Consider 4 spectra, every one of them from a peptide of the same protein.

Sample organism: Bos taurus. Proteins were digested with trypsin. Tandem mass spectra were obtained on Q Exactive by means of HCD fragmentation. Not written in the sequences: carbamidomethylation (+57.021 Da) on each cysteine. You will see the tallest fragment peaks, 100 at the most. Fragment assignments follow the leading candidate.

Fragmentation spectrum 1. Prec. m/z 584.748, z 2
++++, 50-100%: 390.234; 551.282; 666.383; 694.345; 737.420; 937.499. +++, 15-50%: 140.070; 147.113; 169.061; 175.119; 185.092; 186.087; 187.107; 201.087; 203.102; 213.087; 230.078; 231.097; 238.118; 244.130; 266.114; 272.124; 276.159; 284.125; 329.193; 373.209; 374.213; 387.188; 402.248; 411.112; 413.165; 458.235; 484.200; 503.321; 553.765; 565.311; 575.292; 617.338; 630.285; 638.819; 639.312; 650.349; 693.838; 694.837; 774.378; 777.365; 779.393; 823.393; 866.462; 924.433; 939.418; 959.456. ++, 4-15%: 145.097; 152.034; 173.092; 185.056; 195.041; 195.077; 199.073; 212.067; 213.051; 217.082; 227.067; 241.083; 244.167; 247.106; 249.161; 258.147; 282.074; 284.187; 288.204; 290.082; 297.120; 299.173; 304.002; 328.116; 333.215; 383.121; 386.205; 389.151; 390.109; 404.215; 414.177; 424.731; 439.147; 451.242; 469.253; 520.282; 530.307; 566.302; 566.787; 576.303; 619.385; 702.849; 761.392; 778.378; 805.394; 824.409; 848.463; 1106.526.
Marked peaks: [(147.113, "y1 +K"), (276.159, "y2 +E"), (404.215, "y3 +Q"), (551.282, "y4 +F"), (650.349, "y5 +V"), (779.393, "y6 +E"), (939.418, "y7 +C"), (230.078, "b2 +DN"), (390.109, "b3 +C"), (258.147, "y2-18"), (386.205, "y3-18"), (387.188, "y3-17"), (761.392, "y6-18"), (212.067, "b2-18"), (213.051, "b2-17")]
Best match: DNCEVFQEK
How sure: 90%

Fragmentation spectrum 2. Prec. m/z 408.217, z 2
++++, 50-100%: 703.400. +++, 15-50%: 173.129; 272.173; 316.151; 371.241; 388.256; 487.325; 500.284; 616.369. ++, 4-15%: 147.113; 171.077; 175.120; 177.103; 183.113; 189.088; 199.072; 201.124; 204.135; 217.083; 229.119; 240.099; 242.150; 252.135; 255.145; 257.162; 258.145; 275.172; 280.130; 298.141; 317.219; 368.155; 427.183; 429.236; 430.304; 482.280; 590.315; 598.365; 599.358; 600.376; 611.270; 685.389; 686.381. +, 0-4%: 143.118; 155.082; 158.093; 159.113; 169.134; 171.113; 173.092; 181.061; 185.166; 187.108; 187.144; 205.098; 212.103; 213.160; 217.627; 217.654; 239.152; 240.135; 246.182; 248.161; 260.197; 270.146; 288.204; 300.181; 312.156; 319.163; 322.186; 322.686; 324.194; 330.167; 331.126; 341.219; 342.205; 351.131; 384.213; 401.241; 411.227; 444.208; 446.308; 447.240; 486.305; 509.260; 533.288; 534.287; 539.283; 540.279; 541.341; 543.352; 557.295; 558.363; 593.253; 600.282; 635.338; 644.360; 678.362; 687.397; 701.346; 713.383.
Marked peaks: [(175.120, "y1 +R"), (272.173, "y2 +P"), (371.241, "y3 +V"), (500.284, "y4 +E"), (599.358, "y5 +V"), (300.181, "y5^2"), (686.381, "y6 +S"), (217.083, "b2 +ES"), (316.151, "b3 +V"), (158.093, "y1-17"), (255.145, "y2-17"), (199.072, "b2-18"), (298.141, "b3-18"), (427.183, "b4-18"), (189.088, "a2")]
Best match: ESVEVPR
How sure: 99%

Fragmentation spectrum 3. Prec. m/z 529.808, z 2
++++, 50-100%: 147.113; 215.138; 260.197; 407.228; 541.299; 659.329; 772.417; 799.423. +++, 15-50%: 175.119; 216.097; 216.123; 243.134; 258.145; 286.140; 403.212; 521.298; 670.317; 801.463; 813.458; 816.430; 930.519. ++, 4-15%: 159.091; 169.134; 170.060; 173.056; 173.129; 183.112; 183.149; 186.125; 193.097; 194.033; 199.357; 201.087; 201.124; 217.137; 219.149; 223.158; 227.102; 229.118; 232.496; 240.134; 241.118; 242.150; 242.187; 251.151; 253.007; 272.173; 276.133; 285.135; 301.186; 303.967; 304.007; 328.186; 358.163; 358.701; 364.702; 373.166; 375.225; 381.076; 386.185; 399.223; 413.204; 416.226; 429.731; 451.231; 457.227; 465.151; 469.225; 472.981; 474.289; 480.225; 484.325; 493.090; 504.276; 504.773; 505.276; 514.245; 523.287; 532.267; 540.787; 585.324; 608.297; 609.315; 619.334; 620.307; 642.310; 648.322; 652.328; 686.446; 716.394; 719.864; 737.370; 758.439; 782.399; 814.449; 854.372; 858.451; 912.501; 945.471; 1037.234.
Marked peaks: [(147.113, "y1 +K"), (260.197, "y2 +L"), (375.225, "y3 +D"), (474.289, "y4 +V"), (686.446, "y6 +LV"), (801.463, "y7 +D"), (930.519, "y8 +E"), (258.145, "b2 +KE"), (373.166, "b3 +D"), (585.324, "b5 +LV"), (799.423, "b7 +VD"), (912.501, "b8 +L"), (242.187, "y2-18"), (240.134, "b2-18"), (241.118, "b2-17"), (469.225, "b4-17"), (782.399, "b7-17"), (521.298, "prec-17^2"), (328.186, "int DLV"), (358.163, "int EDL"), (457.227, "int EDLV")]
Best match: KEDLVVDLK
How sure: 99%

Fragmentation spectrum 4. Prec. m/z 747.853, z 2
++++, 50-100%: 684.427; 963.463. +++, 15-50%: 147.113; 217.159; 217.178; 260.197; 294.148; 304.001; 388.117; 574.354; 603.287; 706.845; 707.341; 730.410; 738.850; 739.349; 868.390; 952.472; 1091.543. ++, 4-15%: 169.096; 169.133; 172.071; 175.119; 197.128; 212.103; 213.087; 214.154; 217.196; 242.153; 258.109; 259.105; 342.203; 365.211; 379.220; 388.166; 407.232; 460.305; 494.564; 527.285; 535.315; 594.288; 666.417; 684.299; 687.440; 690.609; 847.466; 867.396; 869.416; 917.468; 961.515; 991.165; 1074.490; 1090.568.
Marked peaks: [(147.113, "y1 +K"), (260.197, "y2 +L"), (460.305, "y4 +SI"), (574.354, "y5 +N"), (687.440, "y6 +L"), (847.466, "y7 +C"), (961.515, "y8 +N"), (1090.568, "y9 +E"), (258.109, "b2 +QE"), (388.117, "b3-17"), (738.850, "prec-18^2"), (739.349, "prec-17^2"), (388.166, "int NCL")]
Best match: QEM(+15.99)ENCLNSILK
How sure: 99%

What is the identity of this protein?
Nesprin-2 (SYNE2, F1MF78).